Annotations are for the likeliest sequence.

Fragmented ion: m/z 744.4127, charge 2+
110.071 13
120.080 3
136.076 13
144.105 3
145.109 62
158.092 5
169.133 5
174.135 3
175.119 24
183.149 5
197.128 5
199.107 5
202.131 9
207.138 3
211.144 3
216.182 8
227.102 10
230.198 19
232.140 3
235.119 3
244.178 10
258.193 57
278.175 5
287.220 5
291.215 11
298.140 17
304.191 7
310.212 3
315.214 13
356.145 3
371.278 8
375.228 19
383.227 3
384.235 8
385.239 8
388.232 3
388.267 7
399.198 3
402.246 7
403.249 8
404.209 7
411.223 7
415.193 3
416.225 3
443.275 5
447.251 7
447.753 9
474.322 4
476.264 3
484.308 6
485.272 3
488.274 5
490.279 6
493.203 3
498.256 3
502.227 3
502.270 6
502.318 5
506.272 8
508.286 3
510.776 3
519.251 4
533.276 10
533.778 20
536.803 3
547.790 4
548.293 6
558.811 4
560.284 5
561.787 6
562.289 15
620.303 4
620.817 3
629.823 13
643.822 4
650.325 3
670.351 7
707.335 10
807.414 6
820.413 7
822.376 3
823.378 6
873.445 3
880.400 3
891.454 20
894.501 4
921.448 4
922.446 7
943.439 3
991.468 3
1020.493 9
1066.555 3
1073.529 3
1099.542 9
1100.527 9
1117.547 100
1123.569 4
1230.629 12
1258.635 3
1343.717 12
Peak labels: 175.119 -> y1, 519.251 -> y4, 620.303 -> y5, 707.335 -> y6, 820.413 -> y7, 891.454 -> y8, 1020.493 -> y9, 1117.547 -> y10, 1230.629 -> y11, 258.193 -> b1, 371.278 -> b2, 158.092 -> y1-NH3, 415.193 -> y3-NH3, 502.227 -> y4-NH3, 873.445 -> y8-H2O, 1099.542 -> y10-H2O, 1100.527 -> y10-NH3, 230.198 -> a1, 298.140 -> int(PEA), 411.223 -> int(IPEA), 498.256 -> int(PEALS), 145.109 -> tag ion
Possible sequences: {"[iTRAQ4plex]-LIPEALSTSQER": 0.99}
Modified residues: an iTRAQ 4-plex tag on the N-terminus
Formula: C61[13C]3H110N17[15N]O22
Monoisotopic mass: 1486.8113 Da
Mass error: -0.3 ppm
Matched intensity: 46%
Bond coverage: 9 of 11
Residues whose order the peaks leave open: S9-E11

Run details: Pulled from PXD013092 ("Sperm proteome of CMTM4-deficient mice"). Sample species: Mus musculus. Conditions of this sample: material: sperm; itraq mix: Cmtm4 knockout and wild type. Enzymatic digestion was performed using trypsin. These spectra were measured on Q Exactive.